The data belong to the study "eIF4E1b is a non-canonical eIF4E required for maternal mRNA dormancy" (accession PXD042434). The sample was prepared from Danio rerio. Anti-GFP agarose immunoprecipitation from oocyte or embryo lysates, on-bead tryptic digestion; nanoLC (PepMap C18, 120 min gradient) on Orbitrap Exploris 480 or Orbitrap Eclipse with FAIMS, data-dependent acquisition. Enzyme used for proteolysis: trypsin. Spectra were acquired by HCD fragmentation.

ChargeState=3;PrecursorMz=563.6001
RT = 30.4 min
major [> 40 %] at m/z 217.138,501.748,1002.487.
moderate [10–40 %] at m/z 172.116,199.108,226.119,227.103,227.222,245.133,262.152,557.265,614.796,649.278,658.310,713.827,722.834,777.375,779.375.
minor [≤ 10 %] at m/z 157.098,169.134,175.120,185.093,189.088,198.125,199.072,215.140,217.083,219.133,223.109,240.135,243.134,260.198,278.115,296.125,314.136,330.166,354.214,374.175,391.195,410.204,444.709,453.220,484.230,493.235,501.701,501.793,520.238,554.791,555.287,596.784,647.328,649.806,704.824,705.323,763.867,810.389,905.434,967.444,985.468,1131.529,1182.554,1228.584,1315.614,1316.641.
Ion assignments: 157.10 -> int. SP-CO, 175.12 -> y1+, 185.09 -> int. SP, 189.09 -> int. ES-CO, 198.13 -> int. PQ-CO, 199.07 -> int. ES-H2O, 199.11 -> int. PE-CO, 215.14 -> int. LE-CO, 217.08 -> int. ES, 217.14 -> a2+, 226.12 -> int. PQ, 227.10 -> int. PE, 243.13 -> int. LE, 245.13 -> b2+, 262.15 -> y2+, 296.13 -> int. ESP-H2O, 314.14 -> int. ESP, 330.17 -> int. LES, 354.21 -> int. PQK, 374.18 -> b3+, 391.20 -> y3+, 444.71 -> y7-NH3++, 453.22 -> y7++, 493.24 -> y8-NH3++, 501.75 -> y8++, 520.24 -> y4+, 557.27 -> y9-H2O++, 614.80 -> y10++, 649.28 -> y5+, 649.81 -> b11++, 658.31 -> y11++, 705.32 -> b12-H2O++, 713.83 -> y12-H2O++, 722.83 -> y12++, 777.38 -> y6+, 779.38 -> y13++, 905.43 -> y7+, 985.47 -> y8-NH3+, 1002.49 -> y8+, 1131.53 -> y9+, 1228.58 -> y10+, 1315.61 -> y11+
Proposed peptide: MLESPEPQKEEESR
Assignment confidence: 0.99
Alternative assignments: none
Error: +3.6 ppm
Cleavages seen: 13 of 13
Protein match: SEC23-interacting protein (sec23ip, Q08BR7)
Protein's organism: Danio rerio
Measured neutral mass: 1687.778 Da